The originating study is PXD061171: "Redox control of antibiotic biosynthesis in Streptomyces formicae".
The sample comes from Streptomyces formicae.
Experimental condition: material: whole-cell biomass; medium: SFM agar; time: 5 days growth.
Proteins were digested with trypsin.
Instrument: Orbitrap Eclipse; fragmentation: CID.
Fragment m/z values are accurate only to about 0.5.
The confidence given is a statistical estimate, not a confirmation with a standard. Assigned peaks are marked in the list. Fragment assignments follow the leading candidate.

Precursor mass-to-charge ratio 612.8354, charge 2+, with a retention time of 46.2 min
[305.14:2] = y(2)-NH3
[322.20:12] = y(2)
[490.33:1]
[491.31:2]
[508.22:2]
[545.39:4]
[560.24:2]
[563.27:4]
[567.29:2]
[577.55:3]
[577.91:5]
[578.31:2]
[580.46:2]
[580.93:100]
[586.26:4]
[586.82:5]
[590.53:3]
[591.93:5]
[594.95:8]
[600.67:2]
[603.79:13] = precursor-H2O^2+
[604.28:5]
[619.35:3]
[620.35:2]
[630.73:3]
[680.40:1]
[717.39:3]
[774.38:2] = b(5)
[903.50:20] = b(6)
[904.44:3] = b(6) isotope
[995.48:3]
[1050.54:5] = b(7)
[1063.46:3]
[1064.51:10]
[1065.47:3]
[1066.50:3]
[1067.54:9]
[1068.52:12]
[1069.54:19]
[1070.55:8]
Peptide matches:
  (+304.21)-GQQVGEFR: secure, 99%
Mods: a TMTpro tag on the N-terminus; Calculated monoisotopic mass: 1223.6583 Da; Matched intensity: 19%; Backbone bonds with an ion: 3 of 7; Source protein: Glycogen debranching enzyme (KY5_5596c, A0A291QGK9); Taxon: Streptomyces formicae; Residues the ladder does not order: G1-G5